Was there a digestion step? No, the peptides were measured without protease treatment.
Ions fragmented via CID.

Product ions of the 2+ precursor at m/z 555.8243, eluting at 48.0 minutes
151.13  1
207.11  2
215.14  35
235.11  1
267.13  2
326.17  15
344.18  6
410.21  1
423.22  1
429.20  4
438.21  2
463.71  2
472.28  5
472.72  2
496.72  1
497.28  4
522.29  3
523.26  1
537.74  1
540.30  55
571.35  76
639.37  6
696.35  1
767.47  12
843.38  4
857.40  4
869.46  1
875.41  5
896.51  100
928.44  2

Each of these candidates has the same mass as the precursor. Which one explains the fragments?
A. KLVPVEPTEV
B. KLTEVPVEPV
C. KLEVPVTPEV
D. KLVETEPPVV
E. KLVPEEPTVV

KLTEVPVEPV (B). The b and y ions that match come to 2 for A, 10 for B, 4 for C, 4 for D and 2 for E.

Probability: 99%
Identified fragments: b8 (896.51) | b5 (571.35) | y5 (540.30) | y2 (215.14) | y3-H2O (326.17) | b7 (767.47) | y3 (344.18) | y6 (639.37) | b4 (472.28) | b9 2+ (497.28) | y5-H2O (522.29) | int(PVEP) (423.22) | y8 (869.46)